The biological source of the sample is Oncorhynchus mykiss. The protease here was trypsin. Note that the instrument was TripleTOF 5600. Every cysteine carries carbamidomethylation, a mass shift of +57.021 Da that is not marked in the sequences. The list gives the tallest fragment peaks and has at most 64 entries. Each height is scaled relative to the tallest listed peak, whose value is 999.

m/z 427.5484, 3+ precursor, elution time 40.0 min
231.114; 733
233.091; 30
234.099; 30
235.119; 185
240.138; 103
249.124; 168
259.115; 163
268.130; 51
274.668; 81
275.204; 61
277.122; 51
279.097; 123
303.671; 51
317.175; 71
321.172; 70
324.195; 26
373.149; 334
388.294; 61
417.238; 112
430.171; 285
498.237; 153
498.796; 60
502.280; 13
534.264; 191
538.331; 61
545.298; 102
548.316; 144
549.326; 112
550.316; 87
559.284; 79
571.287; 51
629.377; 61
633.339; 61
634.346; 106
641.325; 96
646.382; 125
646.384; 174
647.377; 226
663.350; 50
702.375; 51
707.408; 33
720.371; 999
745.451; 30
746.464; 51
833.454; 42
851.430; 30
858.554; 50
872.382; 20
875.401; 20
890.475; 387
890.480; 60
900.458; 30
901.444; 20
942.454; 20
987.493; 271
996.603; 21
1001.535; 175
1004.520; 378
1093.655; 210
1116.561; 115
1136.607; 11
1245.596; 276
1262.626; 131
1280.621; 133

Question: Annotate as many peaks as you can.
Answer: y2 +KK (275.204); y3 +L (388.294); y4 +C (548.316); y4^2 (274.668); y5 +D (663.350); y6 +G (720.371); y7 +L (833.454); y7^2 (417.238); y8 +G (890.475); y9 +N (1004.520); b2 +EF (277.122); y9-NH3 (987.493); b3-H2O (373.149); b4-H2O (430.171); a2 (249.124)

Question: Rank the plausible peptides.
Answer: EFNGLGDCLKK, 99%
Likely co-fragmented peptide: ADPHLVPSITTK, charge 3, m/z 426.91; its peaks: b5 (534.264); y5 (549.326); b6 (633.339); y6 (646.382); y7 (745.451)